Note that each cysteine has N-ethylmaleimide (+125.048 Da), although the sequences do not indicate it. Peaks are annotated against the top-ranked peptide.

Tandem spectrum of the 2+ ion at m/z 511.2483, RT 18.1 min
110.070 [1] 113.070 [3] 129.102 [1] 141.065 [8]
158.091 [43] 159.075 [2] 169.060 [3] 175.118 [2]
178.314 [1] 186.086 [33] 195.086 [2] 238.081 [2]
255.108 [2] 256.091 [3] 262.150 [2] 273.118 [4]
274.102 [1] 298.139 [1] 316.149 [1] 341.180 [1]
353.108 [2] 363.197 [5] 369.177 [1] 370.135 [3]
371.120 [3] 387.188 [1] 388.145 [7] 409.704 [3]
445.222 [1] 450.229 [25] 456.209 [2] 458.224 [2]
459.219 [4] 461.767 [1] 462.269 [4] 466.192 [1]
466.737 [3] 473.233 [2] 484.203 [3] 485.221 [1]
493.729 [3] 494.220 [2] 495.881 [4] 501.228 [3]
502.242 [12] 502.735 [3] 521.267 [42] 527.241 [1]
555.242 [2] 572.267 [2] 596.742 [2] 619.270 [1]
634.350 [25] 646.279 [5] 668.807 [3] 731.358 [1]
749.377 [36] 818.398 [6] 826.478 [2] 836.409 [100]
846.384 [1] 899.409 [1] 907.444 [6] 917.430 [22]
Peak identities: 141.065 = int AS-18, 158.091 = a2, 159.075 = int AS, 169.060 = b2-17, 175.118 = y1, 186.086 = b2, 255.108 = b3-18, 256.091 = b3-17, 262.150 = y2, 273.118 = b3, 274.102 = int ASD, 298.139 = int SDL-18, 316.149 = int SDL, 363.197 = y3, 370.135 = b4-18, 371.120 = b4-17, 387.188 = int ASDL, 388.145 = b4, 409.704 = y8-18^2, 445.222 = y9-18^2, 450.229 = y4, 473.233 = a5, 484.203 = b5-17, 501.228 = b5, 502.242 = prec-18^2, 502.735 = prec-17^2, 521.267 = y5, 555.242 = b6-17, 572.267 = b6, 634.350 = y6, 749.377 = y7, 818.398 = y8-18, 836.409 = y8, 907.444 = y9
Peptide matches:
#1 NASDLASTSR: 99%
PTMs: none | Precursor mass error: -1.5 ppm | Share of listed intensity explained: 83% | Neutral mass: 1020.482 Da

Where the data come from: The study's record names Yarrowia lipolytica and Rhodotorula toruloides. Sample details: strain: IFO0880; material: cells; method: label-free data-dependent acquisition, Orbitrap Fusion Lumos. Protein cleavage by trypsin. Fragmented by HCD.